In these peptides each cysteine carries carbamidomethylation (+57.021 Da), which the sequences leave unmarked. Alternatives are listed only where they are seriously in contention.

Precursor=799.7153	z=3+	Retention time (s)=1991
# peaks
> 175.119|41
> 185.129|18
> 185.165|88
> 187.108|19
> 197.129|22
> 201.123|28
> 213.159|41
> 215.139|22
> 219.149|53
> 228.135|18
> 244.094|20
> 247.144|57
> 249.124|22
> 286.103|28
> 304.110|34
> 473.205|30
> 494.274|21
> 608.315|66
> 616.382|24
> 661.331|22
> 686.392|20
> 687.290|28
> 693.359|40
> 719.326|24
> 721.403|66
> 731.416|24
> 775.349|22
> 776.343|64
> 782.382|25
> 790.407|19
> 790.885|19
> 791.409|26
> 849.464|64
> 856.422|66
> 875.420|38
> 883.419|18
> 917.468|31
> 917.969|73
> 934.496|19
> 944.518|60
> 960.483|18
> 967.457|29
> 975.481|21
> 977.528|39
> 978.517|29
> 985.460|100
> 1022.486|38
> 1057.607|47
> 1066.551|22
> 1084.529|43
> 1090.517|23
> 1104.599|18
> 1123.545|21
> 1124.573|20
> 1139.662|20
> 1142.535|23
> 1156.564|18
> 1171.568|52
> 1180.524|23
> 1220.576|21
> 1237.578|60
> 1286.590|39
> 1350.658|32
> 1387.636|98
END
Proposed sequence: IGGEDTNITFEDQQQINTFAR, 90%
PTMs: none
Monoisotopic mass: 2396.1244 Da
Precursor error: -0.2 ppm
Share of listed intensity explained: 20%
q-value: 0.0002
Neutral mass: 2396.124 Da
Order taken from the database: E4-N7, I8-Q13, T18-A20
Fragment assignments:
175.119,y1
228.135,b3
494.274,y4
608.315,y5
687.290,b7
721.403,y6
782.382,b8-H2O
790.885,y13-NH3++
849.464,y7
883.419,b9-H2O
960.483,y8-NH3
977.528,y8
1142.535,y20++

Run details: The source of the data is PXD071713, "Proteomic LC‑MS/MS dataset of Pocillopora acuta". Sample origin: Pocillopora acuta. Proteins were digested with trypsin. Measured on Q Exactive HF (HCD).